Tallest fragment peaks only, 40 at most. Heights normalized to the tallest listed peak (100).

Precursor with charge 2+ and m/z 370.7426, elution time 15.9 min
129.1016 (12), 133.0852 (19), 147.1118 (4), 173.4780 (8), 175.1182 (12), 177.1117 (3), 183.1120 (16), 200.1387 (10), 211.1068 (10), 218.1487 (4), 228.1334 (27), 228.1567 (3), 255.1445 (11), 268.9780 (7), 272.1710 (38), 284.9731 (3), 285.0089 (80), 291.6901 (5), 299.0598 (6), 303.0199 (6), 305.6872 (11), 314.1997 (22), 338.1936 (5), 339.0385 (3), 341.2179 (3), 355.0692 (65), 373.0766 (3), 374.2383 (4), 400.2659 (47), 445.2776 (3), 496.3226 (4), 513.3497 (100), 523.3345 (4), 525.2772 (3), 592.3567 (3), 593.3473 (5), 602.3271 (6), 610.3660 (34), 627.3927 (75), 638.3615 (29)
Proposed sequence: LGGLKPR
Probability correct: 40%
Runners-up: LGGKLPR, probability 35%
Two adjacent residues could be the other way round.
Peak assignments (first sequence): 175.1182 [y1], 200.1387 [a3], 228.1334 [b3], 255.1445 [y2-NH3], 272.1710 [y2], 305.6872 [y6-NH3^2+], 314.1997 [y6^2+], 341.2179 [b4], 400.2659 [y3], 496.3226 [y4-NH3], 513.3497 [y4], 610.3660 [y6-NH3], 627.3927 [y6]

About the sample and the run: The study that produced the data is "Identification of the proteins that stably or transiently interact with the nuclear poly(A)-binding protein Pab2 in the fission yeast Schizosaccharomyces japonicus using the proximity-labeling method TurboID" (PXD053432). The material is from Schizosaccharomyces japonicus. Recorded for this sample: material: vegetative cells; genotype: Pab2-TurboID fusion; treatment: bait: Pab2-TurboID proximity labeling; extract: streptavidin enrichment of biotinylated proteins. Digestion was done with trypsin. Fragment spectra were generated by HCD and measured on Orbitrap Fusion.